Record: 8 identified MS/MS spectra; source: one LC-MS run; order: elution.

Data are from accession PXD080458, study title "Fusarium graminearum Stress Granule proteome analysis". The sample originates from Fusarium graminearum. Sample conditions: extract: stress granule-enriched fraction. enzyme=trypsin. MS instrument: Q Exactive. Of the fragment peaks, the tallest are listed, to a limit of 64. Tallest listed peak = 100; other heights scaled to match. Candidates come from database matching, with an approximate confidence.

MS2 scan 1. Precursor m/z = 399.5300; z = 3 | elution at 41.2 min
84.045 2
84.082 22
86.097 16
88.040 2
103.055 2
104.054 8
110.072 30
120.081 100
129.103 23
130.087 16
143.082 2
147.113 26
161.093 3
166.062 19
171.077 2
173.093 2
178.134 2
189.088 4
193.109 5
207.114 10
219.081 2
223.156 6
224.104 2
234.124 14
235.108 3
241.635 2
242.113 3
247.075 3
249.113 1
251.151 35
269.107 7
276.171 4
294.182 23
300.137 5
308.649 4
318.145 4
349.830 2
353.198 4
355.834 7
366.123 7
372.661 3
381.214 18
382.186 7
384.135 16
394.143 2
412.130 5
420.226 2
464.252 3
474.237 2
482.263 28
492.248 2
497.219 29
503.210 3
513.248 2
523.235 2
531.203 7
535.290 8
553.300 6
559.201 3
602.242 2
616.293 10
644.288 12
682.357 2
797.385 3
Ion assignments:
m/z 147.113: y1
m/z 294.182: y2
m/z 381.214: y3
m/z 482.263: y4
m/z 241.635: y4(2+)
m/z 553.300: y5
m/z 251.151: b2
m/z 497.219: b4
m/z 249.113: b4(2+)
m/z 644.288: b5
m/z 129.103: y1-18
m/z 130.087: y1-17
m/z 276.171: y2-18
m/z 464.252: y4-18
m/z 535.290: y5-18
m/z 682.357: y6-18
m/z 797.385: y7-18
m/z 223.156: a2
m/z 616.293: a5
m/z 161.093: int(TS-28)
m/z 171.077: int(TS-18)
m/z 173.093: int(AT)
m/z 189.088: int(TS)
m/z 207.114: int(SF-28)
m/z 219.081: int(MD-28)
m/z 235.108: int(SF)
m/z 247.075: int(MD)
m/z 269.107: int(HM)
m/z 384.135: int(HMD)
m/z 394.143: int(MDF)
m/z 531.203: int(HMDF)
m/z 84.082: immonium K-17
m/z 86.097: immonium L/I
m/z 88.040: immonium D
m/z 104.054: immonium M
m/z 110.072: immonium H
m/z 120.081: immonium F
Hits:
- IHMDFATSFK [0.99]

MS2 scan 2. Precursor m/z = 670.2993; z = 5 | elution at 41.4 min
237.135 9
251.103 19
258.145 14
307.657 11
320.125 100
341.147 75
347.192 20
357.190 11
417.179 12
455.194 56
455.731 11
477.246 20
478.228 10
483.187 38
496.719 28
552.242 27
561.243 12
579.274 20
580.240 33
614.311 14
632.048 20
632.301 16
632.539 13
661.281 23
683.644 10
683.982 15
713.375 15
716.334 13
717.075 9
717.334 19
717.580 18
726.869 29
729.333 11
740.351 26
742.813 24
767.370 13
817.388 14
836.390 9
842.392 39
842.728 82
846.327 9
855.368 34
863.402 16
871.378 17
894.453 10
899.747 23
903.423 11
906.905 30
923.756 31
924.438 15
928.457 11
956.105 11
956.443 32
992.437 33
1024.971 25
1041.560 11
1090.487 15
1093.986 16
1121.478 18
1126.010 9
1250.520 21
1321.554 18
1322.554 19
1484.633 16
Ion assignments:
m/z 347.192: y3
m/z 740.351: y6
m/z 855.368: y7
m/z 992.437: y8
m/z 496.719: y8(2+)
m/z 1121.478: y9
m/z 561.243: y9(2+)
m/z 1250.520: y10
m/z 1321.554: y11
m/z 661.281: y11(2+)
m/z 1484.633: y12
m/z 742.813: y12(2+)
m/z 871.378: y15(2+)
m/z 906.905: y16(2+)
m/z 956.443: y17(2+)
m/z 1024.971: y18(2+)
m/z 683.644: y18(3+)
m/z 729.333: y19(3+)
m/z 842.392: y22(3+)
m/z 899.747: y24(3+)
m/z 320.125: b3
m/z 483.187: b4
m/z 580.240: b5
m/z 258.145: y2-18
m/z 552.242: y9-18(2+)
m/z 455.194: a4
m/z 237.135: int(HV)
m/z 341.147: int(PAGD)
m/z 477.246: int(PELH)
m/z 713.375: int(PELHHV)
m/z 683.982: y18(3+)+i
m/z 842.728: y22(3+)+i
m/z 1322.554: y11+i
Hits:
- FGDYPAGDPELHHVAGSLYAEEHDTYEAEK [0.99]

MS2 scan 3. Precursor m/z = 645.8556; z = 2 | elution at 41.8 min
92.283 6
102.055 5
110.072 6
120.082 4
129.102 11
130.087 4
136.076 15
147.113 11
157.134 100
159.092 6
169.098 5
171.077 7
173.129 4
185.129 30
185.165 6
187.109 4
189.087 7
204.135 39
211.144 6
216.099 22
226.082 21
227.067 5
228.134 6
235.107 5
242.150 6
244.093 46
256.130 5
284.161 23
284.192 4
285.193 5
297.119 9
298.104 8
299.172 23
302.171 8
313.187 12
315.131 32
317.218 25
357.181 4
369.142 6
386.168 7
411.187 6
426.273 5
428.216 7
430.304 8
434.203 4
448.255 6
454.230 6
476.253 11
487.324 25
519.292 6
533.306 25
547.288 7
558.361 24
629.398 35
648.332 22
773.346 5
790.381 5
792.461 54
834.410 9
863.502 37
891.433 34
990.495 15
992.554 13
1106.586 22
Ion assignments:
m/z 147.113: y1
m/z 204.135: y2
m/z 317.218: y3
m/z 430.304: y4
m/z 487.324: y5
m/z 558.361: y6
m/z 629.398: y7
m/z 792.461: y8
m/z 863.502: y9
m/z 992.554: y10
m/z 1106.586: y11
m/z 185.129: b2
m/z 299.172: b3
m/z 428.216: b4
m/z 129.102: y1-18
m/z 130.087: y1-17
m/z 187.109: y2-17
m/z 411.187: b4-17
m/z 157.134: a2
m/z 216.099: int(NE-28)
m/z 226.082: int(NE-18)
m/z 228.134: int(IN)
m/z 235.107: int(AY)
m/z 242.150: int(AGL)
m/z 244.093: int(NE)
m/z 297.119: int(NEA-18)
m/z 313.187: int(AAGL)
m/z 315.131: int(NEA)
m/z 102.055: immonium E
m/z 136.076: immonium Y
Hits:
- AINEAYAAGLIGK [0.99]

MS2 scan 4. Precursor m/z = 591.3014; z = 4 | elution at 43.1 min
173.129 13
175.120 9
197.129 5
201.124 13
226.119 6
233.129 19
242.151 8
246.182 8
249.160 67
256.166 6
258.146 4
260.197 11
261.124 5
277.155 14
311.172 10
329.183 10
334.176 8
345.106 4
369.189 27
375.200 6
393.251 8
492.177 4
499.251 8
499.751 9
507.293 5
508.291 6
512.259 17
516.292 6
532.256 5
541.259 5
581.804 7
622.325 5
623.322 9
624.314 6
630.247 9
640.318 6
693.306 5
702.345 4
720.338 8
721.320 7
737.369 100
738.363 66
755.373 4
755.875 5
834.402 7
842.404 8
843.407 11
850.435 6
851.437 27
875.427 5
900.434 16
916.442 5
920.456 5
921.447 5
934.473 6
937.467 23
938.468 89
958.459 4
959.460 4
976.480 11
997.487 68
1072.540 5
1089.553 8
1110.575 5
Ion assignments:
m/z 175.120: y1
m/z 375.200: y3
m/z 512.259: y4
m/z 640.318: y5
m/z 737.369: y6
m/z 369.189: y6(2+)
m/z 900.434: y7
m/z 997.487: y8
m/z 499.251: y8(2+)
m/z 1110.575: y9
m/z 842.404: y14(2+)
m/z 277.155: b2
m/z 334.176: b3
m/z 720.338: y6-17
m/z 249.160: a2
m/z 226.119: int(PQ)
m/z 233.129: int(PY-28)
m/z 256.166: int(GVV)
m/z 261.124: int(PY)
m/z 499.751: y8(2+)+i
Hits:
- YIGVVFDKNDTLPYPQHAER [0.99]

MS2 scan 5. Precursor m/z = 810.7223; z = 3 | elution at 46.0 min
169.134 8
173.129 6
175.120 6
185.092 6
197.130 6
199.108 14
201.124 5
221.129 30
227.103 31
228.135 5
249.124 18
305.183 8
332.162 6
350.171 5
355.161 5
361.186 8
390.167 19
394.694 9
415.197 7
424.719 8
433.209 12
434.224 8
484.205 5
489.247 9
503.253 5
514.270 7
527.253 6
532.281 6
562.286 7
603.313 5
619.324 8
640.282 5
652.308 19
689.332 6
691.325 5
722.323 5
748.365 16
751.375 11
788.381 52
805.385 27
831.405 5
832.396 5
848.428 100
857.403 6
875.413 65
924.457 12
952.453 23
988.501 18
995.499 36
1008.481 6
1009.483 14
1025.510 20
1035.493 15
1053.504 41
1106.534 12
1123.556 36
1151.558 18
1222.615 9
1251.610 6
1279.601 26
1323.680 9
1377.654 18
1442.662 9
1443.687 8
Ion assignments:
m/z 305.183: y3
m/z 434.224: y4
m/z 562.286: y5
m/z 691.325: y6
m/z 788.381: y7
m/z 394.694: y7(2+)
m/z 875.413: y8
m/z 988.501: y9
m/z 1151.558: y10
m/z 1377.654: y12
m/z 689.332: y12(2+)
m/z 619.324: b5
m/z 748.365: b6
m/z 805.385: b7
m/z 952.453: b8
m/z 1053.504: b9
m/z 527.253: b9(2+)
m/z 1279.601: b11
m/z 1442.662: b12
m/z 857.403: y8-18
m/z 1035.493: b9-18
m/z 924.457: a8
m/z 1025.510: a9
m/z 1251.610: a11
m/z 173.129: int(IS-28)
m/z 185.092: int(SP)
m/z 199.108: int(TP)
m/z 201.124: int(IS)
m/z 221.129: int(FT-28)
m/z 227.103: int(PE)
m/z 249.124: int(FT)
m/z 355.161: int(PEQ)
m/z 390.167: int(PEY)
m/z 484.205: int(PEQE)
m/z 503.253: int(PEYI)
Hits:
- REYGLEGFTPEYISPEQETGK [0.99]

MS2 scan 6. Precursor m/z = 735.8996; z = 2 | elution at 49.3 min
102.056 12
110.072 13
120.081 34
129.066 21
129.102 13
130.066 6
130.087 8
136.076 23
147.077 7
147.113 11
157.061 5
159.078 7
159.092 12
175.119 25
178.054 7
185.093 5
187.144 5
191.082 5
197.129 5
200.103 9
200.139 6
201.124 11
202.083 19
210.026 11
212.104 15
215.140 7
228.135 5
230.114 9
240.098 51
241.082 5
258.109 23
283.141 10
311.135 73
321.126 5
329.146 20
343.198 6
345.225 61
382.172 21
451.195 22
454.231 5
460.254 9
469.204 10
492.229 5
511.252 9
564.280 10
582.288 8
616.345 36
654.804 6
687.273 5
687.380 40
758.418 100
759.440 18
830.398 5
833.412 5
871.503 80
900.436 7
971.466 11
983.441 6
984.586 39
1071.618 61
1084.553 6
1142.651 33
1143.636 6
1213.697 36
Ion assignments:
m/z 175.119: y1
m/z 345.225: y3
m/z 460.254: y4
m/z 616.345: y6
m/z 687.380: y7
m/z 758.418: y8
m/z 871.503: y9
m/z 984.586: y10
m/z 1071.618: y11
m/z 1142.651: y12
m/z 1213.697: y13
m/z 258.109: b2
m/z 329.146: b3
m/z 240.098: b2-18
m/z 241.082: b2-17
m/z 311.135: b3-18
m/z 382.172: b4-18
m/z 469.204: b5-18
m/z 582.288: b6-18
m/z 102.056: a1
m/z 230.114: a2
m/z 129.066: int(AG)
m/z 159.078: int(AS)
m/z 200.103: int(QA)
m/z 201.124: int(SL)
m/z 228.135: int(AGV)
m/z 343.198: int(AASL)
Hits:
- EQAASLIAAGVDGLR [0.99]

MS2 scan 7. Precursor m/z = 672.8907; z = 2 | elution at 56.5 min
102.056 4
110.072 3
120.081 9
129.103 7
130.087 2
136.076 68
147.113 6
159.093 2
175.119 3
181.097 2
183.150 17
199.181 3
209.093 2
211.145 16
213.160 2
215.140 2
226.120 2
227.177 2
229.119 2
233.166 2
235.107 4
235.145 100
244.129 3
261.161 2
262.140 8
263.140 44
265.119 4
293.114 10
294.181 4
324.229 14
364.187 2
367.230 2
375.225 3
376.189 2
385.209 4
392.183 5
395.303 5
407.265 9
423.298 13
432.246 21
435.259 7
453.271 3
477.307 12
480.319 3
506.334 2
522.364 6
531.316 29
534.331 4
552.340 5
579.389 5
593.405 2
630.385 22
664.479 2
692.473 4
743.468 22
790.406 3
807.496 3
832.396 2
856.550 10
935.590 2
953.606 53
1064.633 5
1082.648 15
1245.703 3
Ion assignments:
m/z 147.113: y1
m/z 262.140: y2
m/z 375.225: y3
m/z 432.246: y4
m/z 531.316: y5
m/z 630.385: y6
m/z 743.468: y7
m/z 856.550: y8
m/z 953.606: y9
m/z 477.307: y9(2+)
m/z 1082.648: y10
m/z 1245.703: y11
m/z 263.140: b2
m/z 392.183: b3
m/z 129.103: y1-18
m/z 130.087: y1-17
m/z 244.129: y2-18
m/z 935.590: y9-18
m/z 1064.633: y10-18
m/z 235.145: a2
m/z 364.187: a3
m/z 183.150: int(PL-28)
m/z 199.181: int(LL-28)
m/z 211.145: int(PL)
m/z 213.160: int(LV)
m/z 227.177: int(LL)
m/z 229.119: int(LD)
m/z 265.119: int(YE-28)
m/z 293.114: int(YE)
m/z 324.229: int(PLL)
m/z 385.209: int(VGLD)
m/z 423.298: int(PLLV)
m/z 453.271: int(EPLL)
m/z 522.364: int(PLLVV)
m/z 579.389: int(PLLVVG)
m/z 102.056: immonium E
m/z 136.076: immonium Y
Hits:
- VYEPLLVVGLDK [0.99]

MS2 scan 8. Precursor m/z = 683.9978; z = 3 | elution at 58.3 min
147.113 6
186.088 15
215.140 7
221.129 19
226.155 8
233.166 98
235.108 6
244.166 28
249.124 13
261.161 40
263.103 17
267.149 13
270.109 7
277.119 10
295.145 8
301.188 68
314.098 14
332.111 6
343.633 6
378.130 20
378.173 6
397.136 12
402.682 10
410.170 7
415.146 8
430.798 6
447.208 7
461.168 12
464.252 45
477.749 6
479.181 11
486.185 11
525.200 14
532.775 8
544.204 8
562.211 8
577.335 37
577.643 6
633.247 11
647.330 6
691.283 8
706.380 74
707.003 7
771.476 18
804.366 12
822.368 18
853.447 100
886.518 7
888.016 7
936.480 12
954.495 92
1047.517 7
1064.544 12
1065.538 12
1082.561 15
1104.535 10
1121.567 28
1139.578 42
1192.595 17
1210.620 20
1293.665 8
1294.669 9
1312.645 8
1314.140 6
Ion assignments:
m/z 147.113: y1
m/z 244.166: y2
m/z 301.188: y3
m/z 464.252: y4
m/z 577.335: y5
m/z 706.380: y6
m/z 853.447: y7
m/z 954.495: y8
m/z 477.749: y8(2+)
m/z 1082.561: y9
m/z 1139.578: y10
m/z 1210.620: y11
m/z 261.161: b2
m/z 226.155: y2-18
m/z 936.480: y8-18
m/z 1064.544: y9-18
m/z 1065.538: y9-17
m/z 532.775: y9-18(2+)
m/z 1121.567: y10-18
m/z 1192.595: y11-18
m/z 1293.665: y12-18
m/z 647.330: y12-18(2+)
m/z 822.368: b7-18
m/z 233.166: a2
m/z 186.088: int(GQ)
m/z 221.129: int(TF-28)
m/z 235.108: int(FD-28)
m/z 249.124: int(TF)
m/z 263.103: int(FD)
m/z 267.149: int(FF-28)
m/z 277.119: int(FE)
m/z 295.145: int(FF)
m/z 314.098: int(DDT-18)
m/z 332.111: int(DDT)
m/z 378.130: int(FDD)
m/z 410.170: int(FFD)
m/z 479.181: int(FDDT)
m/z 525.200: int(FFDD)
m/z 1294.669: y12-18+i
Hits:
- IFFDDTTAGQTFELYGPK [0.99]